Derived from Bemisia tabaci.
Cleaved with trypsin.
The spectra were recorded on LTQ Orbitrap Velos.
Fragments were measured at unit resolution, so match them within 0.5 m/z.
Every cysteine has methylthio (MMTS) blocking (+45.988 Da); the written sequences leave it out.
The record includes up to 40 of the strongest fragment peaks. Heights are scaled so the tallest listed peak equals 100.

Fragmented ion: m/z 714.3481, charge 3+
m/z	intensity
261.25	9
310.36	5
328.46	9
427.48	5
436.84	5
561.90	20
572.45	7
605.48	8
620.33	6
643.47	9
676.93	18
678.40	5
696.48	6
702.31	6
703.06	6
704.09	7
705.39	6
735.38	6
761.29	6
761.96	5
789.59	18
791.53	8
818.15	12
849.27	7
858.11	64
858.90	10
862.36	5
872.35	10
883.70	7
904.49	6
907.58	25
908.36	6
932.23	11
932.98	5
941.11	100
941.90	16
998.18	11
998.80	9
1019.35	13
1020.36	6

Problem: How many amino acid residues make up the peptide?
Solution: Length: 18 residues.

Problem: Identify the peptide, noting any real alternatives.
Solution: [Acetyl]-ATLVHNLIDSYHDLMDNK (99%)

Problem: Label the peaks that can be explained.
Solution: {"b16++": 941.11, "y14++": 858.11, "y15++": 907.58, "y9++": 561.90, "y17+++": 676.93, "y13++": 789.59, "b14++": 818.15, "b16-H2O++": 932.23, "b17++": 998.18, "y7": 872.35, "y2": 261.25, "y16+++": 643.47, "b3": 328.46, "y15+++": 605.48, "b7": 791.53, "b12++": 704.09, "b15++": 883.70, "y14+++": 572.45, "b13++": 761.29, "y6": 735.38, "b8": 904.49, "y5": 620.33, "b3-H2O": 310.36, "b4": 427.48, "b6": 678.40, "y7++": 436.84}